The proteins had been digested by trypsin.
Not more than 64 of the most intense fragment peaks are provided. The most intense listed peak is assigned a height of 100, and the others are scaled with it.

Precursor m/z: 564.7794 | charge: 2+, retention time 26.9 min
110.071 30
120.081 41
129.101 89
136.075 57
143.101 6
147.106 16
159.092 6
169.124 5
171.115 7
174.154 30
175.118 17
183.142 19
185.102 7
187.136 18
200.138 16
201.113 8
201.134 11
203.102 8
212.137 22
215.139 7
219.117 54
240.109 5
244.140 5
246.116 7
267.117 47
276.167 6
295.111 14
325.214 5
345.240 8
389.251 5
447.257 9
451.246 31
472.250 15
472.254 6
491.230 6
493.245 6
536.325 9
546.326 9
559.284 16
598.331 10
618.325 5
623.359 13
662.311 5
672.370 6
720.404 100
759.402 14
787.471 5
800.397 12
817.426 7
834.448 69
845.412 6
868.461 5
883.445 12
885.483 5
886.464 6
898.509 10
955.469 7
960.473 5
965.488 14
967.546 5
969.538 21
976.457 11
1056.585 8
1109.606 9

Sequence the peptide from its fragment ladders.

The precursor, m/z 564.7794 with charge state 2+, has neutral mass 1127.544 Da.

y fragments, read from the C-terminus, starting with one water and one proton (19.018):
y1 175.118: +156.100 = R
y2 276.167: +101.049 = T
y3 389.251: +113.084 = L/I
y4 536.325: +147.074 = F
y6 720.404: +184.079 = possibly P + S (order not shown)
y7 834.448: +114.044 = N
y8 965.488: +131.040 = M
Step from the last y ion to MH+: 163.06 = Y

What the steps support is YMN[184.079]FLTR; they leave the rest open. L is written for L/I.

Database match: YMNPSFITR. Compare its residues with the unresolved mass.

- PS: calculated 184.085, observed 184.079
The whole peptide comes to 1127.543 Da, against 1127.544 measured.

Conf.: near certain, 99%
Interpreted peaks:
  720.404 y6
  834.448 y7
  136.075 immonium Y
  267.117 a2
  120.081 immonium F
  175.118 y1
  295.111 b2
  965.488 y8
  536.325 y4
  817.426 y7-17
  276.167 y2
  389.251 y3